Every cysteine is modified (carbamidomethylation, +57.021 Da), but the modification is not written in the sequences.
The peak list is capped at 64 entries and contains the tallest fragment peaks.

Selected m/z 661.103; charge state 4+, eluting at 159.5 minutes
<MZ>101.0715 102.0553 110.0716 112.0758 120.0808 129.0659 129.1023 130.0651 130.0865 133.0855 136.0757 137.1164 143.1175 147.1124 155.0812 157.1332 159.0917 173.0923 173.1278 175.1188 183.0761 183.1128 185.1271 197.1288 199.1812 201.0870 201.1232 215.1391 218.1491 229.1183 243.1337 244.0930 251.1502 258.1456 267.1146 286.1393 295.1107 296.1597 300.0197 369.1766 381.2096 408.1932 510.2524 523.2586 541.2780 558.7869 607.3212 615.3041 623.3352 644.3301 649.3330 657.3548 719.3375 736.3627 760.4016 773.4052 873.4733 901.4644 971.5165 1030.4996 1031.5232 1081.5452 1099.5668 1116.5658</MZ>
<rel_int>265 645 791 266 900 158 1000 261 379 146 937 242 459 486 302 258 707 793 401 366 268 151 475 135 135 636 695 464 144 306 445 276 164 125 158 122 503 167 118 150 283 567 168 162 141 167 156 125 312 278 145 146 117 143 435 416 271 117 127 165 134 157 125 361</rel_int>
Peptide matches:
* EALEKTEK[Acetyl]QLEAIDQLHLEYAK (confidence 40%)
* [Acetyl]-EALEKTEKQLEAIDQLHLEYAK (confidence 30%)
* EALEK[Acetyl]TEKQLEAIDQLHLEYAK (confidence 25%)
Same sequence; the site is what is uncertain.
Organism: Homo sapiens
Fragment annotation for the leading candidate: 101.0715 imm(Q); 102.0553 a1; 110.0716 imm(H); 129.1023 y1-18; 130.0865 y1-17; 136.0757 imm(Y); 143.1175 imm(K(ac)); 147.1124 y1; 157.1332 int. AL-28; 173.0923 a2; 183.0761 b2-18; 185.1271 int. AL; 201.0870 b2; 201.1232 y2-17; 215.1391 int. LE-28; 218.1491 y2; 229.1183 int. ID; 243.1337 int. LE; 244.0930 int. DQ; 251.1502 int. LH; 258.1456 int. EK; 296.1597 b3-18; 381.2096 y3; 510.2524 y4; 541.2780 b9-18^2+; 558.7869 y9^2+; 623.3352 y5; 657.3548 y16^3+; 760.4016 y6; 873.4733 y7; 971.5165 b8; 1081.5452 b9-18; 1099.5668 b9; 1116.5658 y9

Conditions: The sample was sourced from Homo sapiens. Experimental condition: material: breast tumour tissue (FFPE) spiked with super-SILAC mix. The proteins had been digested by trypsin. Peptide fragmentation: HCD.